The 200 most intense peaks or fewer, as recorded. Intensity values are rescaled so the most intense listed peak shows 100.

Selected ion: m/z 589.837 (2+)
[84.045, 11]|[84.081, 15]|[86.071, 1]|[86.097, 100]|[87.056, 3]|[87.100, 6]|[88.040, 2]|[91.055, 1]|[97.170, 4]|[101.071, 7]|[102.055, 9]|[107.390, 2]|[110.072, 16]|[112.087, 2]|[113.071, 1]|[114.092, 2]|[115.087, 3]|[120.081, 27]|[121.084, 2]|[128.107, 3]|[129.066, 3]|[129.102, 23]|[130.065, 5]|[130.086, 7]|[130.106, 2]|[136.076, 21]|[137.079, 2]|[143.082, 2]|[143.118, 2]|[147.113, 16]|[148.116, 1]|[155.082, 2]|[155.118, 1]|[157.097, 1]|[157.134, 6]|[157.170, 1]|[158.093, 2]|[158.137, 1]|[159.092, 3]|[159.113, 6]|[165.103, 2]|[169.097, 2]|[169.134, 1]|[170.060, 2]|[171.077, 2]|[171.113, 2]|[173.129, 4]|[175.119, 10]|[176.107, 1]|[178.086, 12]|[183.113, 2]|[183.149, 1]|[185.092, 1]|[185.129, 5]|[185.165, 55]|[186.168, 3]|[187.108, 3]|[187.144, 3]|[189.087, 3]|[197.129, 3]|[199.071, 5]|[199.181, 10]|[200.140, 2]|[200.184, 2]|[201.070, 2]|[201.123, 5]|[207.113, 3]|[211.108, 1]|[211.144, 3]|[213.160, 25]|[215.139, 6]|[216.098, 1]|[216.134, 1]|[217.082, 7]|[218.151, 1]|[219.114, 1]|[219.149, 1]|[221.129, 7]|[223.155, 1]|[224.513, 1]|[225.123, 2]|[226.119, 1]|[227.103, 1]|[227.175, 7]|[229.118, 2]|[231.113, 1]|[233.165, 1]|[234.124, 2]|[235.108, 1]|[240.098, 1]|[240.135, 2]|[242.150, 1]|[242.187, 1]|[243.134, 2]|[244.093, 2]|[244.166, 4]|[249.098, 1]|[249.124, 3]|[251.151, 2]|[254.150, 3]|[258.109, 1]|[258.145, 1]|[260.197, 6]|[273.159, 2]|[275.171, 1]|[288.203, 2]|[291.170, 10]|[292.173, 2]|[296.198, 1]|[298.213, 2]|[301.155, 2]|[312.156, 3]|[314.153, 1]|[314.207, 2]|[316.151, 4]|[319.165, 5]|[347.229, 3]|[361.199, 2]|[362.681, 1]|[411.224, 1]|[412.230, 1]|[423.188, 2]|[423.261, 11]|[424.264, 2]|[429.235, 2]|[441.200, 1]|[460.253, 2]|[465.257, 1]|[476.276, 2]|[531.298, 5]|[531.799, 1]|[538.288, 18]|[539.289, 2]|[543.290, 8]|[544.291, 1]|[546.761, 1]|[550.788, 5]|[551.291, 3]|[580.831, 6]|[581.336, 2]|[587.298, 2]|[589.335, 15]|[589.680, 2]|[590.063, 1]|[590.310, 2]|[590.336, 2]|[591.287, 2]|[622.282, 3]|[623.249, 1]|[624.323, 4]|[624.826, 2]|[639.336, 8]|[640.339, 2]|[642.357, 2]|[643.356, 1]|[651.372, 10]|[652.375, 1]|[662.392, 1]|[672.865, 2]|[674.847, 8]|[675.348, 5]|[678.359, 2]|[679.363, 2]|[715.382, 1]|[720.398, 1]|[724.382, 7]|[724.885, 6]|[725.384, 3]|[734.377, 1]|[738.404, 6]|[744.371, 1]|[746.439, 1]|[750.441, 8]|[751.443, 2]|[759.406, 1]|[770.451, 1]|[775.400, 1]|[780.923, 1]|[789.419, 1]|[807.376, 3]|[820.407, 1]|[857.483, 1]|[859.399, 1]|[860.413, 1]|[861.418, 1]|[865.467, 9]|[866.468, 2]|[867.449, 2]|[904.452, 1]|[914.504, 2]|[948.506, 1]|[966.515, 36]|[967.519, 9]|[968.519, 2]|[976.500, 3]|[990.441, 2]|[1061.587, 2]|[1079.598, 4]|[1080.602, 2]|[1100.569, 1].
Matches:
- VLTDVLN(deam)YLK 0.99
Elemental formula: C55H91N11O17
Bond coverage: 9 of 9
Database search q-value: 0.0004
From protein: GH01576p (msk, Q86NK4)
Residues: 323-332
Species: Drosophila melanogaster
Assignments: imm. K-NH3 (84.081), imm. L/I (86.097), imm. L/I 13C (87.100), imm. D (88.040), y1-H2O (129.102), y1-NH3 (130.086), y1-H2O 13C (130.106), imm. Y (136.076), imm. Y 13C (137.079), y1 (147.113), y1 13C (148.116), a2 (185.165), a2 13C (186.168), internal-LT-CO (187.144), internal-TD-CO (189.087), internal-LT-H2O (197.129), internal-TD-H2O (199.071), internal-LN(deam)-CO (201.123), b2 (213.160), internal-LT (215.139), internal-TD (217.082), internal-LN(deam) (229.118), y2-H2O (242.187), y2 (260.197), b3-H2O (296.198), b3 (314.207), internal-TDV (316.151), b4-H2O (411.224), y3 (423.261), y3 13C (424.264), b4 (429.235), y9-H2O 2+ (531.298), y9-H2O 2+ 13C (531.799), y4 (538.288), y4 13C (539.289), p-H2O 2+ (580.831), p-H2O 2+ 13C (581.336), y5 (651.372), y5 13C (652.375), b7-H2O (738.404), y6 (750.441), y6 13C (751.443), y7 (865.467), y7 13C (866.468), y8-H2O (948.506), y8 (966.515), y8 13C (967.519), y8 13C2 (968.519), y9-H2O (1061.587), y9 (1079.598), y9 13C (1080.602)

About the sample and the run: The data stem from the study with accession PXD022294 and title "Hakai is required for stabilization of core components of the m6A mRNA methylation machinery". Species of origin: Drosophila melanogaster. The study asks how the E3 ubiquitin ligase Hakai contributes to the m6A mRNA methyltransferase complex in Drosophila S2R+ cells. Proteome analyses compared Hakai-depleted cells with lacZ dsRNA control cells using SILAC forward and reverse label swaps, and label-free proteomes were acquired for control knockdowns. Conditions of this sample: strain: S2R+; material: cells; genotype: control knockdown (lacZ dsRNA). Digestion protease: trypsin. Instrument: Q Exactive Plus, HCD.